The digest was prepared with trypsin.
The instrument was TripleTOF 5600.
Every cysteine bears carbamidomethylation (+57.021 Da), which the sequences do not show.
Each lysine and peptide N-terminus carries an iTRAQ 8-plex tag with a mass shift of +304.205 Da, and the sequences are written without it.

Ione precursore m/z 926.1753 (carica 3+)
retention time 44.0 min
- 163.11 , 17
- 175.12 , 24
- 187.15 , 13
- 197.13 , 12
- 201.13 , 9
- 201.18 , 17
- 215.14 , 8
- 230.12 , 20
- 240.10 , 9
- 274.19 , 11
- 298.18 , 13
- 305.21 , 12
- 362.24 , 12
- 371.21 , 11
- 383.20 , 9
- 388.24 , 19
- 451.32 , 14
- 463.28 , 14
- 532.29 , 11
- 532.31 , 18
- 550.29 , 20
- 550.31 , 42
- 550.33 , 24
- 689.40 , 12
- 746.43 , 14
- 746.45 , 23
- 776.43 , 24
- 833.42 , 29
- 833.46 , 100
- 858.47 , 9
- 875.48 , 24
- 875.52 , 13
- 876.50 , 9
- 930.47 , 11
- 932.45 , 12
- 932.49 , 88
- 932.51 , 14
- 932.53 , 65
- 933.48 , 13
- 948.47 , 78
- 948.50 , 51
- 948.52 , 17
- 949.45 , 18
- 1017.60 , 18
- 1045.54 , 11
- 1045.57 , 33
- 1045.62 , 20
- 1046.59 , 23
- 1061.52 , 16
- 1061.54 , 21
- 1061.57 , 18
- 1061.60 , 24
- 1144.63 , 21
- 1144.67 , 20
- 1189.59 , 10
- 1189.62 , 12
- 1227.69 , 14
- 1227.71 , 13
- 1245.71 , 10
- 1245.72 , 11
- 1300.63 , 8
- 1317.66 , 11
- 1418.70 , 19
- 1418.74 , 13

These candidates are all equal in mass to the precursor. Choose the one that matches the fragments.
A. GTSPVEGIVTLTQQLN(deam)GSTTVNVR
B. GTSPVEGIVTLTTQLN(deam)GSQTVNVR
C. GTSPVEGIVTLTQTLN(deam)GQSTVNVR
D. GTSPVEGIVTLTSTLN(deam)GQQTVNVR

Candidate A, GTSPVEGIVTLTQQLN(deam)GSTTVNVR. Matches (b and y ions) = 20 for A, 14 for B, 15 for C and 14 for D.

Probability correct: 0.99
Labelled peaks: 175.12 y1, 230.12 internal TQ, 274.19 y2, 305.21 whole tag, 362.24 b1, 371.21 y3-NH3, 388.24 y3, 463.28 b2, 532.31 b3-H2O, 550.31 b3, 689.40 y6, 746.43 b5, 776.43 y7, 833.46 y8, 875.48 b6, 930.47 y9-H2O, 932.49 b7, 948.47 y9, 1045.57 b8, 1061.57 y10, 1144.67 b9, 1189.62 y11, 1227.69 b10-H2O, 1245.71 b10, 1300.63 y12-NH3, 1317.66 y12, 1418.74 y13